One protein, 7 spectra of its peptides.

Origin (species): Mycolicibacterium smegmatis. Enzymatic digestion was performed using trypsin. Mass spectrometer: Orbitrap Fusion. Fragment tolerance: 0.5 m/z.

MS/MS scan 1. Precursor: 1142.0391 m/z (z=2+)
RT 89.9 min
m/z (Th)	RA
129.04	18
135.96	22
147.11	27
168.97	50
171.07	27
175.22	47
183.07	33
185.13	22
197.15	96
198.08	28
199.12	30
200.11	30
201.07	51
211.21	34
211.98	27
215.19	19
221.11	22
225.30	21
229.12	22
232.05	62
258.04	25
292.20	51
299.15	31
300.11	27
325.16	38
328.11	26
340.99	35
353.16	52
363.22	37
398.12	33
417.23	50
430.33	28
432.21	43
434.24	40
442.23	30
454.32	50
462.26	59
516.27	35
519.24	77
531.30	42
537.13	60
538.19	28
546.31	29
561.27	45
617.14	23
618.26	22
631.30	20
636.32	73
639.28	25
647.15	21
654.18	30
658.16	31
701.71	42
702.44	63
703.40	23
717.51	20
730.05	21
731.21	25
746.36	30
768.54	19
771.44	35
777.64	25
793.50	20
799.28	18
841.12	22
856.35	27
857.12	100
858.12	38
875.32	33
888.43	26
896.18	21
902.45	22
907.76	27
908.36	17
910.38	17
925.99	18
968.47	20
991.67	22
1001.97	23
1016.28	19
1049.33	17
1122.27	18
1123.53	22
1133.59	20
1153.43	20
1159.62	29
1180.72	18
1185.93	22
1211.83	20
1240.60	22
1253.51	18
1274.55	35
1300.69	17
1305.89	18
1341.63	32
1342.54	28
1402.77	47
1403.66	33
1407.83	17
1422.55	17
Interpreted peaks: 175.22 -> y1; 417.23 -> y3; 531.30 -> y4; 717.51 -> y6; 902.45 -> y8; 1159.62 -> y10; 1274.55 -> y11; 221.11 -> b2; 292.20 -> b3; 363.22 -> b4; 462.26 -> b5; 561.27 -> b6; 1253.51 -> b12; 434.24 -> a5
Ranked matches:
1. YGAAVVVMAFDEQGQADNLER: 0.99

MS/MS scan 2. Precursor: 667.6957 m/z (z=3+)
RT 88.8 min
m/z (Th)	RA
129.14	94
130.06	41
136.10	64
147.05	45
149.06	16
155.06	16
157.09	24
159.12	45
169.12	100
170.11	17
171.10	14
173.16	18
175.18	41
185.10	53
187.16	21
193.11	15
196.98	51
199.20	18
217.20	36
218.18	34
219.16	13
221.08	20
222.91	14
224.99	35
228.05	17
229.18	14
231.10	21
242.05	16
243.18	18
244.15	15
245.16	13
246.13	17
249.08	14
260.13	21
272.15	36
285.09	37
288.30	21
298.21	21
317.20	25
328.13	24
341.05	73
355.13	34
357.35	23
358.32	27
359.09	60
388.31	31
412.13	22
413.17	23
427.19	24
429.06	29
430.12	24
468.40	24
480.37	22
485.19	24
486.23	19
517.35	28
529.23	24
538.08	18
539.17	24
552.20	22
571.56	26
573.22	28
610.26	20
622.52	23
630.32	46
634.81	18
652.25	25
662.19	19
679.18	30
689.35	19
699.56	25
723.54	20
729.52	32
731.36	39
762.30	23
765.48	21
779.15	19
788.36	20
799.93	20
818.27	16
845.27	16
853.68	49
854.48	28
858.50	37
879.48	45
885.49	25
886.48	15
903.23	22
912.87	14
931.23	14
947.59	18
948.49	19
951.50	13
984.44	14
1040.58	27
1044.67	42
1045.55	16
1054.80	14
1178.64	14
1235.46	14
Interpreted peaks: 147.05 -> y1; 260.13 -> y2; 317.20 -> y3; 388.31 -> y4; 517.35 -> y5; 729.52 -> y7; 858.50 -> y8; 1044.67 -> y9; 731.36 -> y13++; 853.68 -> y15++; 903.23 -> y16++; 951.50 -> y17++; 196.98 -> b2; 427.19 -> b4; 129.14 -> y1-H2O; 243.18 -> y2-NH3; 169.12 -> a2; 630.32 -> y6 or y11++; 159.12 -> imm. W; 1045.55 -> y9 isotope
Ranked matches:
1. VPVMIDSSKWEVIEAGLK: 0.99

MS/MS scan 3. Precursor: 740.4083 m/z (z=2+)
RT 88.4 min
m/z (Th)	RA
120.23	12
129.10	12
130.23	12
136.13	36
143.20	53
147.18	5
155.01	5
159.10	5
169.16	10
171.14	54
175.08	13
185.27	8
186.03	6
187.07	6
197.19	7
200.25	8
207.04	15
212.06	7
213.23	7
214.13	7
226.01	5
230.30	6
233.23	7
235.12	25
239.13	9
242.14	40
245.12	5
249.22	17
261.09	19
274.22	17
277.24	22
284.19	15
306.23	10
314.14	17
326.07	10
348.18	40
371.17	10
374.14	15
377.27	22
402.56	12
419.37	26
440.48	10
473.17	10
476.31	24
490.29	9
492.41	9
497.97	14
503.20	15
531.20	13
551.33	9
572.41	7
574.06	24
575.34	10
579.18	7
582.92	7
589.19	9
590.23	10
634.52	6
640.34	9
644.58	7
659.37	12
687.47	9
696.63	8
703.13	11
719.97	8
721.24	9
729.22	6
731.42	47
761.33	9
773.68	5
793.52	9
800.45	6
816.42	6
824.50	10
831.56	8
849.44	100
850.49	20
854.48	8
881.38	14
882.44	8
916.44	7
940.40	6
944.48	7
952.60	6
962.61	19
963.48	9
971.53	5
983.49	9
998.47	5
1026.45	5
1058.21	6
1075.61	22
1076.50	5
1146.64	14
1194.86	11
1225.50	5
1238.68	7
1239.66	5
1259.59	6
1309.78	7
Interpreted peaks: 147.18 -> y1; 476.31 -> y4; 589.19 -> y5; 849.44 -> y7; 962.61 -> y8; 1075.61 -> y9; 1238.68 -> y10; 1309.78 -> y11; 171.14 -> b2; 242.14 -> b3; 129.10 -> y1-H2O; 831.56 -> y7-H2O; 944.48 -> y8-H2O; 143.20 -> a2; 214.13 -> a3; 377.27 -> a4; 490.29 -> a5; 731.42 -> prec-H2O++; 136.13 -> imm. Y; 850.49 -> y7 isotope; 963.48 -> y8 isotope; 1076.50 -> y9 isotope; 1239.66 -> y10 isotope
Ranked matches:
1. AVAYLLPYIEAEK: 0.99

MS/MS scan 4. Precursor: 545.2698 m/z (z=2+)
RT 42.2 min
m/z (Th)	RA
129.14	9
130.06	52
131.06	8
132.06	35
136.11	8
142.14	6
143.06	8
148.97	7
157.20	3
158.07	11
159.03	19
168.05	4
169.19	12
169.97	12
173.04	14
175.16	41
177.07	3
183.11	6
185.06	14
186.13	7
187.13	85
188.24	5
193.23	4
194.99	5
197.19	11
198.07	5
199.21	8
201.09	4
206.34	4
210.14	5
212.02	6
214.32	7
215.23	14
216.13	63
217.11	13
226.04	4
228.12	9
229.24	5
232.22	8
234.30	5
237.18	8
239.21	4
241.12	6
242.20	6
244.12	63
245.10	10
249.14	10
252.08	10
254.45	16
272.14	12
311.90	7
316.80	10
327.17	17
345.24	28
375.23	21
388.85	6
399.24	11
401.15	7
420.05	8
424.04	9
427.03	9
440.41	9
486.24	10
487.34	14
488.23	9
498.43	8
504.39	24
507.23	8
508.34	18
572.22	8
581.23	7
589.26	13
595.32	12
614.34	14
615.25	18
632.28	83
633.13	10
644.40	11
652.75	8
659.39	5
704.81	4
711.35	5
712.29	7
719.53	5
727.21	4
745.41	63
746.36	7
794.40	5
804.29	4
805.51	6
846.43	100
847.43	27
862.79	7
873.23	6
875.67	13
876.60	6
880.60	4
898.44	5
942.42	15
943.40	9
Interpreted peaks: 175.16 -> y1; 375.23 -> y3; 504.39 -> y4; 632.28 -> y5; 316.80 -> y5++; 745.41 -> y6; 846.43 -> y7; 244.12 -> b2; 345.24 -> b3; 157.20 -> y1-H2O; 158.07 -> y1-NH3; 486.24 -> y4-H2O; 614.34 -> y5-H2O; 615.25 -> y5-NH3; 226.04 -> b2-H2O; 327.17 -> b3-H2O; 898.44 -> b8-NH3; 216.13 -> a2; 159.03 -> imm. W; 633.13 -> y5 isotope; 746.36 -> y6 isotope; 847.43 -> y7 isotope
Ranked matches:
1. GWTLQEAER: 0.99

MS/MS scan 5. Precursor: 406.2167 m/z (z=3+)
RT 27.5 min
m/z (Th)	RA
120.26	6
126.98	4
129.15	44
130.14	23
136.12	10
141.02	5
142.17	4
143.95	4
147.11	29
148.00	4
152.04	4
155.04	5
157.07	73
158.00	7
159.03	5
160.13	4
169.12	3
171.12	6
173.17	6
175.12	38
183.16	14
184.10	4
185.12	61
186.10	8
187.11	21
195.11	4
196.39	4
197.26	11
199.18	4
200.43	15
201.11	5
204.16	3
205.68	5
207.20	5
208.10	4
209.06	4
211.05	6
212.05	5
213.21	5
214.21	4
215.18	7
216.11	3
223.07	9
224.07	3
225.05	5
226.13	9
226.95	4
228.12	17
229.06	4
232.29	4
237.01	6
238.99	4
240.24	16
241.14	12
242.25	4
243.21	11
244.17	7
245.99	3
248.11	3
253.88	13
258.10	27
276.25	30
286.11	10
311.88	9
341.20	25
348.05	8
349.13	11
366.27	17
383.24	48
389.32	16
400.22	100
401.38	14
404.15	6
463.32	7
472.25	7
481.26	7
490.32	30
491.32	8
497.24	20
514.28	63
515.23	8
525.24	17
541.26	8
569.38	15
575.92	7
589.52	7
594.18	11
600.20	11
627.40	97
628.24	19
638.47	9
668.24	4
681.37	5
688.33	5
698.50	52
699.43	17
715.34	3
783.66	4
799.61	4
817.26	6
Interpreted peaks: 147.11 -> y1; 276.25 -> y2; 389.32 -> y3; 490.32 -> y4; 400.22 -> b3; 497.24 -> b4; 129.15 -> y1-H2O; 472.25 -> y4-H2O; 226.13 -> b2-H2O; 401.38 -> b3 isotope; 491.32 -> y4 isotope
Ranked matches:
1. NERPMVTLEK: 0.99

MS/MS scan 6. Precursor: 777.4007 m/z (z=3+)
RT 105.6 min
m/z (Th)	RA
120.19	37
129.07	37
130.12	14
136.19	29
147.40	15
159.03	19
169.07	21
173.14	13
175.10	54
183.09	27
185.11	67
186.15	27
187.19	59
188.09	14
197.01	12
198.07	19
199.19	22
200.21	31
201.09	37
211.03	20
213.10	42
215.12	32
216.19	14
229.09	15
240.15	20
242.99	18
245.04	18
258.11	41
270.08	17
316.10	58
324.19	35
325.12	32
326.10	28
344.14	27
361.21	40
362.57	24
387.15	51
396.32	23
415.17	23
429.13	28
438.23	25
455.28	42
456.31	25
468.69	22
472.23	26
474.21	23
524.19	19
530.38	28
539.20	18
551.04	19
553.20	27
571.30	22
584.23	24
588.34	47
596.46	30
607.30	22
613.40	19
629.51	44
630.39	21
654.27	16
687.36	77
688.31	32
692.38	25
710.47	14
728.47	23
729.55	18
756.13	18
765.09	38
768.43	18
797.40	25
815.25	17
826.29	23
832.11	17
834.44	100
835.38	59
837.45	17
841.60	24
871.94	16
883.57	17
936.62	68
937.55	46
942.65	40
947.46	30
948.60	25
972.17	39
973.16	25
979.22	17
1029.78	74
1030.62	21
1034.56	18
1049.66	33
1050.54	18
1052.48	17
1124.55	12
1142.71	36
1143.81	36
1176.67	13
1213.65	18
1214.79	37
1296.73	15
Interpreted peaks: 175.10 -> y1; 361.21 -> y3; 474.21 -> y4; 588.34 -> y5; 687.36 -> y6; 834.44 -> y7; 947.46 -> y8; 1034.56 -> y9; 201.09 -> b2; 258.11 -> b3; 710.47 -> b7; 1052.48 -> b10; 1296.73 -> b12; 871.94 -> b16++; 571.30 -> y5-NH3; 183.09 -> b2-H2O; 240.15 -> b3-H2O; 173.14 -> a2; 472.23 -> a5; 344.14 -> y3-NH3 or y6++; 692.38 -> b7-H2O or b13++; 120.19 -> imm. F; 688.31 -> y6 isotope; 835.38 -> y7 isotope
Ranked matches:
1. LSGLEPLNIDEDSLFVNIGER: 0.99

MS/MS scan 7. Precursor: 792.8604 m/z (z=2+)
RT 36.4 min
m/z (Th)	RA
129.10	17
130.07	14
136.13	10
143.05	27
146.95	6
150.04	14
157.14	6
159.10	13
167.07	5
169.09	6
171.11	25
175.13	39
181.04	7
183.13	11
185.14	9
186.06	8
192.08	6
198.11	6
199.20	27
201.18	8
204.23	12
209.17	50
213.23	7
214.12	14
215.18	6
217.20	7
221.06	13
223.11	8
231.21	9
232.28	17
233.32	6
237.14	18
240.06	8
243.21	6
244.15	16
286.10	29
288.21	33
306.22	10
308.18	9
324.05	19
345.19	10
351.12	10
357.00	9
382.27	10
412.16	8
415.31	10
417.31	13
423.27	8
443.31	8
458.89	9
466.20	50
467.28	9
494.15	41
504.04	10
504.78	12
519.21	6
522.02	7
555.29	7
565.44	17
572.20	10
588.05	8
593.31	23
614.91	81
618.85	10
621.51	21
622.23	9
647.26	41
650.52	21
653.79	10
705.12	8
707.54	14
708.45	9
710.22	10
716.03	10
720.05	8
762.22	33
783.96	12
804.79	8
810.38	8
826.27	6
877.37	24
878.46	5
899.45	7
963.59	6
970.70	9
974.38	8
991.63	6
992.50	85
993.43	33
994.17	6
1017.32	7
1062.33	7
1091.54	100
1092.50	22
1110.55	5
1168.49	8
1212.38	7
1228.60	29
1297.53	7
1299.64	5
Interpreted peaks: 175.13 -> y1; 288.21 -> y2; 417.31 -> y3; 647.26 -> y5; 762.22 -> y6; 877.37 -> y7; 992.50 -> y8; 1091.54 -> y9; 1228.60 -> y10; 614.91 -> y10++; 1299.64 -> y11; 650.52 -> y11++; 171.11 -> b2; 286.10 -> b3; 494.15 -> b5; 593.31 -> b6; 1168.49 -> b11; 1297.53 -> b12; 157.14 -> y1-H2O; 974.38 -> y8-H2O; 143.05 -> a2; 466.20 -> a5; 783.96 -> prec-H2O++; 878.46 -> y7 isotope; 993.43 -> y8 isotope; 1092.50 -> y9 isotope
Ranked matches:
1. GIDAHVDDDTEELR: 0.99

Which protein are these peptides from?
Methionine synthase (metH, A0QZX6).

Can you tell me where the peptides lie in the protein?
LSGLEPLNIDEDSLFVNIGER (353-373), VPVMIDSSKWEVIEAGLK (440-457), YGAAVVVMAFDEQGQADNLER (487-507), GIDAHVDDDTEELR (679-692), AVAYLLPYIEAEK (741-753), NERPMVTLEK (914-923), GWTLQEAER (1226-1234).

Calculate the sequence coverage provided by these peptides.
9%, that is 106 of 1246 residues.